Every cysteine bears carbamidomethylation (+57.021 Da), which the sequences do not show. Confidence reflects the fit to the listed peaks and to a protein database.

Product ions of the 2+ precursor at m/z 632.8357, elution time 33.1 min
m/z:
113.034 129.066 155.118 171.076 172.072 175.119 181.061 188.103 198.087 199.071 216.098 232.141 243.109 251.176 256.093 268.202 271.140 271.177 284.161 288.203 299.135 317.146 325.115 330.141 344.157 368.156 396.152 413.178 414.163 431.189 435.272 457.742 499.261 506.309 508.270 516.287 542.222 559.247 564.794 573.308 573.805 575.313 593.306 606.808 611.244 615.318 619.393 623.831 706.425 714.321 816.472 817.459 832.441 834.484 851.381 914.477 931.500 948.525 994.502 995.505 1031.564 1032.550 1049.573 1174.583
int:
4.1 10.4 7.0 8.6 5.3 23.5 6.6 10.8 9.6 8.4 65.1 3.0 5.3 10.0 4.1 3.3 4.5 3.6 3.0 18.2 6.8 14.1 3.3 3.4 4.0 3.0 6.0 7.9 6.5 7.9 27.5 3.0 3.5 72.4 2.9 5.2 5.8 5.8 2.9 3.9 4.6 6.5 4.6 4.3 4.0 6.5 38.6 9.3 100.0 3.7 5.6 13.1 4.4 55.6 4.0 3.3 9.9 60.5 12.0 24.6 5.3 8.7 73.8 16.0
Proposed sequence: TNTNQSIAFLR - 99%
Modifications: none | Chemical formula: C54H89N17O18 | Calculated mass: 1263.6571 Da | Mass error: -0.2 ppm | Explained intensity: 79% | Cleavages seen: 9 of 10 | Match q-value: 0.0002 | Measured neutral mass: 1263.657 Da | Termini: one end was not made by the enzyme | Order not fixed by the main ion series: T1-N2
Peak labels:
- y1, 175.119
- a2, 188.103
- b2-H2O, 198.087
- b2-NH3, 199.071
- b2, 216.098
- NQ internal, 243.109
- y2-NH3, 271.177
- y2, 288.203
- b3-H2O, 299.135
- b3, 317.146
- NTN internal, 330.141
- TNQ internal, 344.157
- b4-H2O, 413.178
- b4-NH3, 414.163
- b4, 431.189
- y3, 435.272
- y4, 506.309
- y9-H2O++, 516.287
- b5-NH3, 542.222
- b5, 559.247
- y10-H2O++, 573.308
- y10-H2O++ isotope, 573.805
- y5, 619.393
- prec-H2O++, 623.831
- y6, 706.425
- y7-H2O, 816.472
- y7-NH3, 817.459
- y7, 834.484
- y8-NH3, 931.500
- y8, 948.525
- y9-H2O, 1031.564
- y9-NH3, 1032.550
- y9, 1049.573

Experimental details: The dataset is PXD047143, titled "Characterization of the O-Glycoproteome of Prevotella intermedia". The material is from Prevotella intermedia ATCC 25611 = DSM 20706. Recorded for this sample: strain: ATCC 25611. The proteins underwent trypsin digestion. The mass spectrometer used for acquisition was Orbitrap Fusion Lumos.